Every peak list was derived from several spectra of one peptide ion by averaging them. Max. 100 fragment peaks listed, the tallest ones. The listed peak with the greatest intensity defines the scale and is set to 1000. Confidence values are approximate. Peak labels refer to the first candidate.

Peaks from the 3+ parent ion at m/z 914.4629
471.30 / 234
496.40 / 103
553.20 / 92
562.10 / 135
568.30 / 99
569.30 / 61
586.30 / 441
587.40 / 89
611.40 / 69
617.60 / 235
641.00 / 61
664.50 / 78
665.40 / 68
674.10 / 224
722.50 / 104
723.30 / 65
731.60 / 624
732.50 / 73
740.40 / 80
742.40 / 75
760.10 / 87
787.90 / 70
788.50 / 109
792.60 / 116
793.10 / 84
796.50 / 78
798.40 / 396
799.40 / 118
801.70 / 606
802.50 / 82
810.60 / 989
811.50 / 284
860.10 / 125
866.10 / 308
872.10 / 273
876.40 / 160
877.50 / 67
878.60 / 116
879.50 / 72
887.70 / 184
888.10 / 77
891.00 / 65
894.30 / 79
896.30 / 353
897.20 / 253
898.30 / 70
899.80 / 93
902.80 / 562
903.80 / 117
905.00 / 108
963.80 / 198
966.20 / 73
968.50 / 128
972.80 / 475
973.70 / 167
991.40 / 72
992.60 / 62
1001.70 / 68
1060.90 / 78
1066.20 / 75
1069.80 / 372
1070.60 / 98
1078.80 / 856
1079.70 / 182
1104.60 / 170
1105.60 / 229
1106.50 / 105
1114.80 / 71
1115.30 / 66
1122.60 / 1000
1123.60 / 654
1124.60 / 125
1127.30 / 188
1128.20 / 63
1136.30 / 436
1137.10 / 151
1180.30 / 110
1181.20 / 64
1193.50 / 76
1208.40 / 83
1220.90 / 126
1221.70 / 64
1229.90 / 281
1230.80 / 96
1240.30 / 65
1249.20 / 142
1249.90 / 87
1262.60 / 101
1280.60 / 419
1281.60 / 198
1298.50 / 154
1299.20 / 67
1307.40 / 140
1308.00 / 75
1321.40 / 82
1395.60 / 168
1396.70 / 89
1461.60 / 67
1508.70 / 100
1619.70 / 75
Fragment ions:
496.40: y4
611.40: y5 +D
740.40: y6 +E
811.50: y7 +A
1122.60: y10 +PLT
1280.60: y12 +GT
641.00: y12²⁺
1395.60: y13 +D
1508.70: y14 +L
887.70: y16²⁺ +HQ
972.80: y18²⁺ +GL
1078.80: y20²⁺ +PD
1136.30: y21²⁺ +D
1307.40: y24²⁺ +VQD
872.10: y24³⁺
471.30: b4
586.30: b5 +D
798.40: b7 +PD
968.50: b9 +GL
1105.60: b10 +H
617.60: b11²⁺ +Q
674.10: b12²⁺ +L
1461.60: b13 +D
731.60: b13²⁺
760.10: b14²⁺ +G
1619.70: b15 +T
810.60: b15²⁺
966.20: b18²⁺ +PLT
1001.70: b19²⁺ +A
1066.20: b20²⁺ +E
1180.30: b22²⁺ +DI
1229.90: b23²⁺ +V
1104.60: y10-H2O
878.60: y16-H2O²⁺
568.30: b5-H2O
722.50: b13-H2O²⁺ or y6-H2O
587.40: b5 isotope
799.40: b7 isotope
1106.50: b10 isotope
1281.60: y12 isotope
1396.70: y13 isotope
Match: KVQDDPDGLHQLDGTPLTAEDIVHK [firm]
Molecular formula: C118H189N33O42
Calculated monoisotopic mass: 2740.3668 Da
Intensity explained: 55%
Backbone bonds with an ion: 17 of 24
Source protein: Secretogranin-3 (Scg3, P47868)
Position in protein: 133-157
Organism: Rattus norvegicus
Order taken from the database: V2-D4, P6-D7, G8-L9, P16-T18, H24-K25

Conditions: Sampled organism(s): Rattus norvegicus. Precursors were fragmented using CID. The fragment scans are low resolution (about ±0.5 m/z).